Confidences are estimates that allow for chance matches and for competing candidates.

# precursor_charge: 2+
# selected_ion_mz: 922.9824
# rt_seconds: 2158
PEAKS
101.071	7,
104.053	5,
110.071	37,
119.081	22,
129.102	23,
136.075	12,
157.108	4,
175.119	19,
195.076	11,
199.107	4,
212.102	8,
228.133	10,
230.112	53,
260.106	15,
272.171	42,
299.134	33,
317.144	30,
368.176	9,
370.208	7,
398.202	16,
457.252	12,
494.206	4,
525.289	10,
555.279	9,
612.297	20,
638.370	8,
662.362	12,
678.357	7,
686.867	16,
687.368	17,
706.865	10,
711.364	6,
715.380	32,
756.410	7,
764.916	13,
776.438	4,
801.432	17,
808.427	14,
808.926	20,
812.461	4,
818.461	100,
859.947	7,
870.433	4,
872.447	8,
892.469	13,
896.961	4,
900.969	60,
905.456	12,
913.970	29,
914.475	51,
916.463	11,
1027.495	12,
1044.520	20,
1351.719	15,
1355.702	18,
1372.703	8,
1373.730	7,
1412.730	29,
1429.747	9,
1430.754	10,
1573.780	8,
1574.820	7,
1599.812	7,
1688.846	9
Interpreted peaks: 175.12: y1, 272.17: y2, 818.46: y6, 686.87: y11^2+, 1429.75: y12, 715.38: y12^2+, 764.92: y13^2+, 808.43: y14^2+, 872.45: y15^2+, 230.11: b2, 317.14: b3, 1027.50: b10, 1573.78: b14, 157.11: y1-18, 525.29: y4-17, 638.37: y5-17, 801.43: y6-17, 916.46: y7-17, 1044.52: y8-17, 1355.70: y11-17, 678.36: y11-17^2+, 1412.73: y12-17, 706.87: y12-17^2+, 756.41: y13-17^2+, 212.10: b2-18, 299.13: b3-18, 398.20: b4-18, 913.97: precursor-18^2+, 914.48: precursor-17^2+, 199.11: int(PT), 228.13: int(LN), 101.07: Imm-Q, 136.08: Imm-Y, 687.37: y11^2+ M+1, 808.93: y14^2+ M+1, 1430.75: y12 M+1
Call: TQSVGPTIQDYLNRPR - 99%
Modifications: none
Molecular formula: C79H129N25O26
Share of listed intensity explained: 67%
Backbone bonds with an ion: 8 of 15
Protein: Protein FAM133A (FAM133A, Q8N9E0)
Organism: Homo sapiens
Measured neutral mass: 1843.950 Da
Residues the ladder does not order: P6-D10, Y11-R14

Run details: Species sampled: Homo sapiens. Experimental condition: run type: fraction series; strain: HCCLM3; material: cells; health: hepatocellular carcinoma; method: Q Exactive, data-dependent LC-MS/MS. Fragmentation mode: HCD.